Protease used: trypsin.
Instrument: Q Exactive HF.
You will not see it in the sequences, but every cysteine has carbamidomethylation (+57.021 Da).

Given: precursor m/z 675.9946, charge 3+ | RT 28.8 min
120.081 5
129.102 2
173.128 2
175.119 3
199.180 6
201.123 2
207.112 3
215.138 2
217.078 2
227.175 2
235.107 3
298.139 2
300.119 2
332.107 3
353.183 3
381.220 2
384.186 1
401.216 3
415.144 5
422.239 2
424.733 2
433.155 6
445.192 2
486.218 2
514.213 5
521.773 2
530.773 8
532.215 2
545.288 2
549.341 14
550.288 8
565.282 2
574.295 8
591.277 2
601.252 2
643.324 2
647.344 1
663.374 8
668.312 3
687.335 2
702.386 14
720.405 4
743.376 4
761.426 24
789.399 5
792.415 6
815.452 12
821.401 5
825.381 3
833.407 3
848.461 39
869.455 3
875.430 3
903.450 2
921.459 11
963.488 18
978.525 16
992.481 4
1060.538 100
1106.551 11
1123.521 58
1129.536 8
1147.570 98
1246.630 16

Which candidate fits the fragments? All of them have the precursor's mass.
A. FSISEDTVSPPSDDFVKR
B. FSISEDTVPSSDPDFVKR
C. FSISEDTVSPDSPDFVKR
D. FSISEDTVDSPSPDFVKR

C fits best. Matched b and y ions stand at 9 for A, 9 for B, 13 for C and 10 for D.

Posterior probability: 99%
Peak annotations: y1 at 175.119; y4 at 549.341; y6 at 761.426; y6(2+) at 381.220; y7 at 848.461; y7(2+) at 424.733; y8 at 963.488; y9 at 1060.538; y9(2+) at 530.773; y10 at 1147.570; y10(2+) at 574.295; y11 at 1246.630; b2 at 235.107; y5-17 at 647.344; y9-18(2+) at 521.773; y10-18(2+) at 565.282; a2 at 207.112; internal SI-28 at 173.128; internal SI at 201.123; internal SPD at 300.119; internal SED at 332.107; internal DSPD at 415.144; internal SEDT at 433.155; internal ISED at 445.192; F immonium at 120.081